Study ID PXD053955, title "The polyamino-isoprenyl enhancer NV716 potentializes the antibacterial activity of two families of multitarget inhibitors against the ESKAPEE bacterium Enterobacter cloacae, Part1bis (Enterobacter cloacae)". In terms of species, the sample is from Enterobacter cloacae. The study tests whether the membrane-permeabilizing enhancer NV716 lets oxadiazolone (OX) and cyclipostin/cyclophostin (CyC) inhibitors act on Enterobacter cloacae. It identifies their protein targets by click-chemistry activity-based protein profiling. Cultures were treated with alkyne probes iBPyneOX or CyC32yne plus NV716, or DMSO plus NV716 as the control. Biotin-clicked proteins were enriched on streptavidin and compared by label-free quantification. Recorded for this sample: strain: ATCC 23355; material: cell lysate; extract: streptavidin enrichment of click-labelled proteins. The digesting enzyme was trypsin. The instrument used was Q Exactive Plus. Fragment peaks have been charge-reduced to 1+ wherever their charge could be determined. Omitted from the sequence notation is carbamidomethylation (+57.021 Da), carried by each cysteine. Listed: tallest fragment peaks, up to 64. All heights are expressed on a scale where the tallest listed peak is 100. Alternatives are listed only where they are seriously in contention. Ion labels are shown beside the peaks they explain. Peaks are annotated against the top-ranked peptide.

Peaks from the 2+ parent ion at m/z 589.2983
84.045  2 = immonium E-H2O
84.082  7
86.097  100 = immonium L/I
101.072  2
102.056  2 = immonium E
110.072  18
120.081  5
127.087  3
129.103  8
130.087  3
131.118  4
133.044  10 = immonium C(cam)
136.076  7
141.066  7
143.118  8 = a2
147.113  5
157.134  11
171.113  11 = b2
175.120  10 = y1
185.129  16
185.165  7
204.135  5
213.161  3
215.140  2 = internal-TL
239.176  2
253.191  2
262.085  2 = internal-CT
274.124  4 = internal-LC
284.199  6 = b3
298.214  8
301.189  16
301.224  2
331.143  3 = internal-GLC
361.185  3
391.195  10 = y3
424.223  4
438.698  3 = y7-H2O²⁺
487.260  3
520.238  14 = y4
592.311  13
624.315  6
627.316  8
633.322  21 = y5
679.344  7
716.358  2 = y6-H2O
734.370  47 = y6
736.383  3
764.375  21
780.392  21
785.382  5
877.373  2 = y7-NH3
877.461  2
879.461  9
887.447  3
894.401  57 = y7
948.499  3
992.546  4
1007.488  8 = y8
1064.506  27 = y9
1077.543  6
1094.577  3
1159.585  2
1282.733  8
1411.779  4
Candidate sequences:
- LGLCTLESER: 0.99
Elemental formula: C48H84N14O18S
Precursor error: +1.0 ppm
Neutral mass: 1176.582 Da
Residues the ladder does not order: S8-E9